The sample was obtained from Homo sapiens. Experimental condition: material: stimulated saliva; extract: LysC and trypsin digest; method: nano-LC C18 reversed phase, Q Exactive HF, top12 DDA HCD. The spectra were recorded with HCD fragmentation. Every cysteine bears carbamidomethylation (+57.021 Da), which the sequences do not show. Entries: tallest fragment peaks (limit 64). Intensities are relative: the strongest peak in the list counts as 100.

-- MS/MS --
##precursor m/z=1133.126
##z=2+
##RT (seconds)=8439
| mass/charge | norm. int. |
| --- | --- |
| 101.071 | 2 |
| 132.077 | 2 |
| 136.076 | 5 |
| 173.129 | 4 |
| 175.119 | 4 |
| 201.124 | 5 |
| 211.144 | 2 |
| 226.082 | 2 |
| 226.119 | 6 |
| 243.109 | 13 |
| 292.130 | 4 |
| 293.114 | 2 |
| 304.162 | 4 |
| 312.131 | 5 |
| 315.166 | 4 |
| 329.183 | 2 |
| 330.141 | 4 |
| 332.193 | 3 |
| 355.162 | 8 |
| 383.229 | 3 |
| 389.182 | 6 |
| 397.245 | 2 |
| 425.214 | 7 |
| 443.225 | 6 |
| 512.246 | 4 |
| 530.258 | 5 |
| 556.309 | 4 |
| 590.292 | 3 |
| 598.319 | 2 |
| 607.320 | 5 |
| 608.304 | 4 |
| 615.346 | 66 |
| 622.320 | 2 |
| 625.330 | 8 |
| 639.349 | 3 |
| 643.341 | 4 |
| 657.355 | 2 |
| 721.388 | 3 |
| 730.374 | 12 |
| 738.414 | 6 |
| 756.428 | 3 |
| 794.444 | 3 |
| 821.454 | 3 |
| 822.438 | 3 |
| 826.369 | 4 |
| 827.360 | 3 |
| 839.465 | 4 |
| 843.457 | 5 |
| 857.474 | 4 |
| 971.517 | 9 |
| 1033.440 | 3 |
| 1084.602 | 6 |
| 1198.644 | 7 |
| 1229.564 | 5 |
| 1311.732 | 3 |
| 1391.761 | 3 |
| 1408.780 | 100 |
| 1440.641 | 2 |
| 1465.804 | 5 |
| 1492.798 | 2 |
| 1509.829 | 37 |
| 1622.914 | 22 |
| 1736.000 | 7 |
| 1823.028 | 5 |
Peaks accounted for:
y1	175.119
y2	304.162
y5	615.346
y6	730.374
y7	843.457
y8	971.517
y9	1084.602
y10	1198.644
y11	1311.732
y12	1408.780
y13	1509.829
y14	1622.914
y15	1736.000
y16	1823.028
b2	201.124
b3	315.166
b4	443.225
b5	530.258
b6	643.341
b7	756.428
b8	857.474
y5-NH3	598.319
y12-NH3	1391.761
y13-NH3	1492.798
b4-H2O	425.214
b5-H2O	512.246
b6-H2O	625.330
b7-H2O	738.414
b8-H2O	839.465
a2	173.129
internal-PL	211.144
internal-NQ	243.109
internal-NQS-H2O	312.131
internal-QSL	329.183
internal-NQS	330.141
Q immonium	101.071
Leading candidate: TVNQSLLTPLNLQIDPTIQ[+0.9840]R
Match confidence: 99%
PTMs: deamidation on Q19
Organism: Homo sapiens
Residues whose order the peaks leave open: T1-V2, P16-I18